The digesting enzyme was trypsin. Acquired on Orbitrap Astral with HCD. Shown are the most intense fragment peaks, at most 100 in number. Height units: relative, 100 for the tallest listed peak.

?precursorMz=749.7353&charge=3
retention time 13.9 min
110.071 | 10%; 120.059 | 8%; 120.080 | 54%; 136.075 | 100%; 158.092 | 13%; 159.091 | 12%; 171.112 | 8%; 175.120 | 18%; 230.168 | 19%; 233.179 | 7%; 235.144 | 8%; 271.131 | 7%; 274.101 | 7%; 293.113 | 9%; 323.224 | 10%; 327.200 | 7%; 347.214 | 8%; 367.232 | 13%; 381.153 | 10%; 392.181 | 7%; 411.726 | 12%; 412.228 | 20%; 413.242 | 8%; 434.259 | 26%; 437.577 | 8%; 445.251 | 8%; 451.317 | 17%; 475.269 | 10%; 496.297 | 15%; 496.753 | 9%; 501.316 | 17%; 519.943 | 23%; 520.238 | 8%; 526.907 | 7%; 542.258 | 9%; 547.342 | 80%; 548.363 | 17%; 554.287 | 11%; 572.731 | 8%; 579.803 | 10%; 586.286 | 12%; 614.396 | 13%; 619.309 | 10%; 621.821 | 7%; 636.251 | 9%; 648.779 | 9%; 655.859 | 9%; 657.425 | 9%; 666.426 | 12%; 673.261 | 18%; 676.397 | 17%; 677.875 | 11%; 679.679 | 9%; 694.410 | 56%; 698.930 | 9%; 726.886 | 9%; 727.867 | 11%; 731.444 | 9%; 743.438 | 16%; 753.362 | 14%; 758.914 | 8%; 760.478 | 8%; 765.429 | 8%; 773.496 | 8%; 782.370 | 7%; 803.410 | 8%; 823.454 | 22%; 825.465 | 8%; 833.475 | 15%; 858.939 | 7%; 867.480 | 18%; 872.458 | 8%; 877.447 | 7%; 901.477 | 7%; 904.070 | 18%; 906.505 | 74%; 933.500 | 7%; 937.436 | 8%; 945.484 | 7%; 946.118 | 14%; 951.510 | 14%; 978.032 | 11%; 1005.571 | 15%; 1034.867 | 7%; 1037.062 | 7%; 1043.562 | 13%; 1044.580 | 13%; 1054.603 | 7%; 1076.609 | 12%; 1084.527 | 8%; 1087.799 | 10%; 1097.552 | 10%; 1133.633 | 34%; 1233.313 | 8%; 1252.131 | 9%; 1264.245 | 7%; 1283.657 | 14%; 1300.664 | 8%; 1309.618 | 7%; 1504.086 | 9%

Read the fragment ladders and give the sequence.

The neutral mass calculated from the precursor m/z 749.7353 and charge 3+ is 2246.184 Da.

y ions read from the C-terminal end; the starting point is water plus a proton (19.018):
y1 175.120: +156.102 = R
y? 501.316: +326.196 = an open gap
y? 614.396: +113.080 = L/I
y? 743.438: +129.042 = E
y? 906.505: +163.067 = Y
y? 1005.571: +99.066 = V
y? 1076.609: +71.038 = A
y? 1133.633: +57.024 = G
Last y ion to MH+: 1113.56 = an open gap

b series from the N-terminal end, starting value H+ (1.007):
b1 434.259: +433.252 = E with the terminal +304.21
b2 547.342: +113.083 = L/I
b3 694.410: +147.068 = F
b4 823.454: +129.044 = E
b5 951.510: +128.056 = Q

Given the precursor mass, the b ion at 951.510 and the y ion at 1133.633 break bonds that are 163.06 apart: Y

So far the sequence reads [TMTpro]-ELFEQYGAVYEL[gap 326.196]R, with masses in place of the unread parts. Leu and Ile weigh the same, so both are written L.

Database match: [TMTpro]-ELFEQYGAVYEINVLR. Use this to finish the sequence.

- NVL: calculated 326.195, observed 326.196
Whole peptide: calculated 2246.191 Da, measured 2246.184.

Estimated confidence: very high
Peak identities: imm(F) = 120.080, imm(Y) = 136.075, y1-NH3 = 158.092, int. AV = 171.112, y1 = 175.120, int. YE = 293.113, int. INV = 327.200, int. VYE = 392.181, b1 = 434.259, y4 = 501.316, int. YEIN = 520.238, b2 = 547.342, y5 = 614.396, b3-H2O = 676.397, b3 = 694.410, y6 = 743.438, b4 = 823.454, y7 = 906.505, b5-H2O = 933.500, b5 = 951.510, y8 = 1005.571, y9 = 1076.609, b6-NH3 = 1097.552, y10 = 1133.633